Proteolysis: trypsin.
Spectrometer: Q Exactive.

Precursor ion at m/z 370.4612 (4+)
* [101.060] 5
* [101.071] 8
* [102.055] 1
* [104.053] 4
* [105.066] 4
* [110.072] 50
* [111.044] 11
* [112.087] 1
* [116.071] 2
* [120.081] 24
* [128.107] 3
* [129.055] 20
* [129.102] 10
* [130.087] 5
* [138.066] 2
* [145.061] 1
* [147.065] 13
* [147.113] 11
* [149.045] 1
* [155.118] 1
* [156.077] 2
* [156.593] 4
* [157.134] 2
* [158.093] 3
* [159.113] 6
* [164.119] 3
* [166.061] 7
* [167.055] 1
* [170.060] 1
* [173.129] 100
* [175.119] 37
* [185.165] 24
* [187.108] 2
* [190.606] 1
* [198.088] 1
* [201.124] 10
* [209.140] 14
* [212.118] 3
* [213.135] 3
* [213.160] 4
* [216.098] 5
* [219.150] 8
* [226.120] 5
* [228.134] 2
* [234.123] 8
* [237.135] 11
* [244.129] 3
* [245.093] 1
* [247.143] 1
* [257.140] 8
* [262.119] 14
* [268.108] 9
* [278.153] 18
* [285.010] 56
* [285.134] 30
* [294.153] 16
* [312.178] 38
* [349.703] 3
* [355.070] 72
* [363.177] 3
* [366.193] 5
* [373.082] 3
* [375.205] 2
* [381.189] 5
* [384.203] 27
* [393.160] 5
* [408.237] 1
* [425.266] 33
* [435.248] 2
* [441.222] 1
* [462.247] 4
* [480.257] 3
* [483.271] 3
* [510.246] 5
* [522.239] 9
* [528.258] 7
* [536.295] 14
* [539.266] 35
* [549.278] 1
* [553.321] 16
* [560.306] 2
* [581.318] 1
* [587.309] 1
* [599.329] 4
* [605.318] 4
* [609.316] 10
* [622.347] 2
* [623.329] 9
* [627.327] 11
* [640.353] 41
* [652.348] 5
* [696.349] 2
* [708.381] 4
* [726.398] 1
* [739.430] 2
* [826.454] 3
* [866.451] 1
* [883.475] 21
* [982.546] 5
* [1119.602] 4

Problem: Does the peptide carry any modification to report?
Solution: No modifications to list.

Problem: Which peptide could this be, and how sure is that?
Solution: IVFHVGSVSQIHR, probability 99%

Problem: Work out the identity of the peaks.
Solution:
imm. Q	101.071
imm. H	110.072
imm. R-NH3	112.087
imm. F	120.081
y(2)^2	156.593
y(1)-NH3	158.093
y(1)	175.119
a(2)	185.165
y(3)^2	213.135
b(2)	213.160
internal-VGS-H2O	226.120
internal-VGS	244.129
y(6)^3	247.143
y(2)	312.178
internal-HVGS	381.189
internal-VFH	384.203
y(3)-NH3	408.237
y(3)	425.266
internal-FHVG	441.222
internal-VFHV	483.271
y(4)-NH3	536.295
y(4)	553.321
y(10)^2	560.306
y(5)-H2O	622.347
y(5)-NH3	623.329
y(5)	640.353
y(7)	826.454
y(8)-NH3	866.451
y(8)	883.475
y(9)	982.546
y(10)	1119.602

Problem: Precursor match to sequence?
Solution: Taking 370.4611 as the calculated m/z, the error equals +0.2 ppm.

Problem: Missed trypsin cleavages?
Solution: There are none.